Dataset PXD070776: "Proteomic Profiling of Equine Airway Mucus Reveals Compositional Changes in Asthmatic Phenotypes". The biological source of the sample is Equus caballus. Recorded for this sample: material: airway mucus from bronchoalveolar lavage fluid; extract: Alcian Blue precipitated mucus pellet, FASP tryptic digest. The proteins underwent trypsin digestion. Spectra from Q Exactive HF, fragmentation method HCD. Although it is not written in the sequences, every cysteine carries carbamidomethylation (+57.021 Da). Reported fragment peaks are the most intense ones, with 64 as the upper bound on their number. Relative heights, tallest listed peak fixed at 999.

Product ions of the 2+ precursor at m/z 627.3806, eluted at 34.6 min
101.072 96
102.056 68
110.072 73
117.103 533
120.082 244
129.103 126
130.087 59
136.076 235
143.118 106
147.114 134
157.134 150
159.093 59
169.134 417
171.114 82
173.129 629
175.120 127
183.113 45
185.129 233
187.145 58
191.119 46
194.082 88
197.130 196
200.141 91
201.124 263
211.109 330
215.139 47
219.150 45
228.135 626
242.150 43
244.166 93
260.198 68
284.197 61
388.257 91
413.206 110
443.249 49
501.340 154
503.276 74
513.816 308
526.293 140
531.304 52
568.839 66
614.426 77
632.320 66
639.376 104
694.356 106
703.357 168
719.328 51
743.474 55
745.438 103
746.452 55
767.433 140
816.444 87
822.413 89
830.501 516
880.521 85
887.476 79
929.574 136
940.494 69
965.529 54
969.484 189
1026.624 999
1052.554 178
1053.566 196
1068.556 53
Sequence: VQPVSEILQLK, probability 0.99
PTMs: none
Molecular formula: C57H100N14O17
Share of listed intensity explained: 43%
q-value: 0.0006
Source protein: Ectonucleotide pyrophosphatase/phosphodiesterase family member 3 (ENPP3, F7CLE3)
Organism: Equus caballus
Order not shown by the fragments: V1-Q2
Fragment assignments:
  101.072 Q immonium
  102.056 E immonium
  129.103 y1-H2O
  130.087 y1-NH3
  147.114 y1
  200.141 a2
  211.109 b2-NH3
  228.135 b2
  260.198 y2
  388.257 y3
  413.206 internal-PVSE
  443.249 internal-SEIL
  501.340 y4
  513.816 y9 2+
  526.293 internal-PVSEI
  568.839 y10-H2O 2+
  614.426 y5
  639.376 internal-PVSEIL
  743.474 y6
  830.501 y7
  929.574 y8
  1026.624 y9